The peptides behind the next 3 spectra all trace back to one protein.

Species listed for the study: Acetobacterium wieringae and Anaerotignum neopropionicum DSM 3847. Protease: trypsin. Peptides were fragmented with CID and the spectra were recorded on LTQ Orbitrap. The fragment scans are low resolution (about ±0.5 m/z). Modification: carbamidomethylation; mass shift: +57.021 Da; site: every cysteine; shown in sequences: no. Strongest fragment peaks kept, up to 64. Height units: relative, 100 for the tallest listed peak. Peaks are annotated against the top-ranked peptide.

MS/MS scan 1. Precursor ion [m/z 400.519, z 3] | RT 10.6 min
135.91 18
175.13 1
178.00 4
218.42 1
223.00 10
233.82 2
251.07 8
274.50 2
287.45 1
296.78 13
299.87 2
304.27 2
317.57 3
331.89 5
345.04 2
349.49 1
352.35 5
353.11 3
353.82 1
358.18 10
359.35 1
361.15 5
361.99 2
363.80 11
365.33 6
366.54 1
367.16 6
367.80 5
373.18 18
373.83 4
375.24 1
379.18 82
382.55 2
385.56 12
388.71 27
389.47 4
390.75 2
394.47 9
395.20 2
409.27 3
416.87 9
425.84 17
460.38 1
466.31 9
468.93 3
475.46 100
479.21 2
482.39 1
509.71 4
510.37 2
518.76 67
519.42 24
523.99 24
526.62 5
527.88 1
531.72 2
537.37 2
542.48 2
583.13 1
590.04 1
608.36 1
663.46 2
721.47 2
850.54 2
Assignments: 304.27 [y2], 296.78 [y4²⁺], 361.15 [y5²⁺], 850.54 [y6], 425.84 [y6²⁺], 475.46 [y7²⁺], 518.76 [y8²⁺], 251.07 [b2], 416.87 [y6-H2O²⁺], 466.31 [y7-H2O²⁺], 223.00 [a2], 394.47 [parent-H2O³⁺]
Likeliest peptide: YSVEECKER, confident

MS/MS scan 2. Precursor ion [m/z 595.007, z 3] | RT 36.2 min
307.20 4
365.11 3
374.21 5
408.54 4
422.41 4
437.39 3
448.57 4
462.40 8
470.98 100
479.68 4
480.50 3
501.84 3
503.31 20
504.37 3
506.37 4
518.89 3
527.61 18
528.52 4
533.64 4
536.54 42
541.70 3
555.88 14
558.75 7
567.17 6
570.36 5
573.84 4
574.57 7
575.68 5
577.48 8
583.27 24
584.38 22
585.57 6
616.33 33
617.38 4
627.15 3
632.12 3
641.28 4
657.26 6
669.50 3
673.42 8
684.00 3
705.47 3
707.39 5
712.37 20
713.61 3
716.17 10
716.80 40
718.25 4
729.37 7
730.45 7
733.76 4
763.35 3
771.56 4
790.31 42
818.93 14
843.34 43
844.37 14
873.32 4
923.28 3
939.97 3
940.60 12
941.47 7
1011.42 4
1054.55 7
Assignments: 374.21 [y3], 503.31 [y4], 616.33 [y5], 729.37 [y6], 536.54 [y9²⁺], 771.56 [y13²⁺], 583.27 [b5], 712.37 [b6], 1054.55 [b9], 705.47 [b12²⁺], 818.93 [b14²⁺], 470.98 [y8²⁺ or b8²⁺], 527.61 [b9²⁺ or y9-H2O²⁺], 843.34 [b7 or y7], 940.60 [y8 or b8], 504.37 [y4 M+1], 617.38 [y5 M+1]
Likeliest peptide: IKEVIEMPNLIEVQK, confident

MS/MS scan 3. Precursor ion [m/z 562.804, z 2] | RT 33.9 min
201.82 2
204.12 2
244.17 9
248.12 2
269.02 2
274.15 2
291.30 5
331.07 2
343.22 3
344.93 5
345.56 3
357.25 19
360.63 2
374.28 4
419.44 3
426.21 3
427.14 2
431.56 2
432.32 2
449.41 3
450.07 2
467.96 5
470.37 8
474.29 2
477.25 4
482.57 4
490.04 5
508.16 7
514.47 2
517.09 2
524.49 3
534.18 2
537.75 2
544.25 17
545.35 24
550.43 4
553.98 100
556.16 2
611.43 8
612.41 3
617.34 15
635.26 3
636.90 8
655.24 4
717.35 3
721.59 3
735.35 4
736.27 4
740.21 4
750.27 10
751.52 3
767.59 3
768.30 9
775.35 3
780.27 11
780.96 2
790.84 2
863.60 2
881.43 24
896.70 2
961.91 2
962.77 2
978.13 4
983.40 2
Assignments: 357.25 [y3], 470.37 [y4], 617.34 [y5], 780.27 [y6], 881.43 [y7], 244.17 [b2], 508.16 [b4], 655.24 [b5], 768.30 [b6], 490.04 [b4-H2O], 750.27 [b6-H2O], 553.98 [parent-H2O²⁺]
Likeliest peptide: DQTYFIPLK, confident

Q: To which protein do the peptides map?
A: DNA-directed RNA polymerase subunit beta (rpoB, A0A1F2PEM3, Acetobacterium wieringae).

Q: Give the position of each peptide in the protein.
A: IKEVIEMPNLIEVQK (20-34), YSVEECKER (77-85), DQTYFIPLK (86-94).

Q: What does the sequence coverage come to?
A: Out of 1223 residues, 33; that is 3%.